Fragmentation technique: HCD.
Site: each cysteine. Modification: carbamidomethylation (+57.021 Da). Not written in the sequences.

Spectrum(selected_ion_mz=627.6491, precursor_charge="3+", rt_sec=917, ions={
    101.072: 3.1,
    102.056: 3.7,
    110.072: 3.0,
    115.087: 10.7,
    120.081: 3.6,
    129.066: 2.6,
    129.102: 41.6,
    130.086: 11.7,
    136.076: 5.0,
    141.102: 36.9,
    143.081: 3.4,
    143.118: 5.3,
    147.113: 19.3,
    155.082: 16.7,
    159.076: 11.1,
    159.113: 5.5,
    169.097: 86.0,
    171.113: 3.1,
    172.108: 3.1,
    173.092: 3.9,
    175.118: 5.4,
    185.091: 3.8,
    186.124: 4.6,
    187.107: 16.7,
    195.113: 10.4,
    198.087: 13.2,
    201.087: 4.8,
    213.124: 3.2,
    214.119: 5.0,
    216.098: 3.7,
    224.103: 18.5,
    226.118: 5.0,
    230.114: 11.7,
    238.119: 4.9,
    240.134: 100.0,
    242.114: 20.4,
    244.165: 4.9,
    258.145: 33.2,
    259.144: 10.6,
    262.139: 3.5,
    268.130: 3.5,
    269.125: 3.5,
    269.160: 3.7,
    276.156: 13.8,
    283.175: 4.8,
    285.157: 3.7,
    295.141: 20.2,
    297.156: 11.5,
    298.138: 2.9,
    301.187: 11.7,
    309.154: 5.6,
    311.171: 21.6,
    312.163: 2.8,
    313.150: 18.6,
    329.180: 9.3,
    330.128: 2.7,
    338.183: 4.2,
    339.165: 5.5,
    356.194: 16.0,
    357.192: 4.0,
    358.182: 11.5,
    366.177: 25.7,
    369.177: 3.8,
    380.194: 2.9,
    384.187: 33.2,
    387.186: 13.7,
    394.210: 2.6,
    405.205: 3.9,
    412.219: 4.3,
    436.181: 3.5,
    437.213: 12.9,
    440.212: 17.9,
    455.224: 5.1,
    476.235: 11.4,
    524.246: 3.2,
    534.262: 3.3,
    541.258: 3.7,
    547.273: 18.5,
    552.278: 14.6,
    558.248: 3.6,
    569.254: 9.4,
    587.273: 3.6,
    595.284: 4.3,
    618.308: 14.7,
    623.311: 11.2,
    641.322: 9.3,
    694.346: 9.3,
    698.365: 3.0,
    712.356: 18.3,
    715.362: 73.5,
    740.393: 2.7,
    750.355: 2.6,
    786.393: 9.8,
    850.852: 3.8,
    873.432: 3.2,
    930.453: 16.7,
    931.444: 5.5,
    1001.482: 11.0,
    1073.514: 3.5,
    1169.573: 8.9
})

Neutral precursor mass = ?
Computed: 1879.925 Da. Method: (m/z − 1.00728) × 3.

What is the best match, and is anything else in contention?
VSAAPGSAAPAAGSAPAAAEEK
Conf.: firm, 99%

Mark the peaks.
ion	m/z
internal AG-CO	101.072
imm E	102.056
internal AA-CO	115.087
internal AG	129.066
y1-H2O	129.102
y1-NH3	130.086
internal AA	143.081
y1	147.113
internal PG	155.082
internal SA	159.076
a2	159.113
b2-H2O	169.097
internal AE-CO	173.092
b2	187.107
internal GSA-H2O	198.087
internal AE	201.087
internal AAA	214.119
internal GSA	216.098
internal PGS-H2O	224.103
internal APG	226.118
internal SAA	230.114
b3-H2O	240.134
internal PGS	242.114
b3	258.145
y2	276.156
internal AAPG	297.156
a4	301.187
b4-H2O	311.171
internal APGS	313.150
b4	329.180
internal AEE	330.128
y7^2	358.182
internal PGSAA	384.187
y3-H2O	387.186
y3	405.205
y9^2	437.213
internal PAAAE	440.212
internal PAAGSA	455.224
y4	476.235
y5	547.273
b7-H2O	552.278
internal PAAAEE	569.254
y6	618.308
b8-H2O	623.311
b8	641.322
b9-H2O	694.346
b9	712.356
y7	715.362
y8	786.393
y9	873.432
y10	930.453
y11	1001.482
y13	1169.573

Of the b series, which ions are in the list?
b2, b3, b4, b8 and b9.

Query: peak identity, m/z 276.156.
m/z: 276.156 | Ion: y2 | Description: the last 2 residues (EK), charge 1+

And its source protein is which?
Large ribosomal subunit protein P2 (RPLP2, P05387), residues 73 to 94.

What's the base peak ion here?
The signal at m/z 240.134 is annotated b3-H2O: the first 3 residues (VSA), charge 1+ after loss of water.